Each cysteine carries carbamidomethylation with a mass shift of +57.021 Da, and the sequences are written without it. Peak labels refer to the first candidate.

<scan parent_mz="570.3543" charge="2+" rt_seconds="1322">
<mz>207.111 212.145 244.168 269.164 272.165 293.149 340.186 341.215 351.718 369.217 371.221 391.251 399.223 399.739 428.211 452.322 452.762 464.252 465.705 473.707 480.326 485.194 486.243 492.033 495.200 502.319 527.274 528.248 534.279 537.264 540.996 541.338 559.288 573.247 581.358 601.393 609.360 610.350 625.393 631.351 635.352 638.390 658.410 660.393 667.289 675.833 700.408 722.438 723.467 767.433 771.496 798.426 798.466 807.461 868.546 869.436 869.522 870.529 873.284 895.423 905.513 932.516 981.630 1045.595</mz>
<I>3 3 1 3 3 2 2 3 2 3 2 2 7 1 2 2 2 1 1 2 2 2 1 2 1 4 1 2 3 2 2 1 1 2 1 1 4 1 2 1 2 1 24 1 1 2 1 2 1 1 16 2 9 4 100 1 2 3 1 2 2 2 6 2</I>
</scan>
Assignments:
y4 502.32
y5 601.39
y6 658.41
y7 771.50
y8 868.55
y9 981.63
b3 272.17
b4 369.22
b7 638.39
a3 244.17
a4 341.22
int(GVLE) 399.22
int(PIGVLE) 609.36
Possible identities:
- TGLPIGVLEIK (0.99)
Modifications: none
Formula: C53H94N12O15
Theoretical neutral mass: 1138.6962 Da
Precursor error: -1.9 ppm
Protein's organism: Saccharomyces cerevisiae

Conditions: The biological material was derived from Saccharomyces cerevisiae. Conditions of this sample: strain: BY4741; material: isolated vacuoles; genotype: wild type; time: stationary phase. The peptides come from proteins digested with trypsin.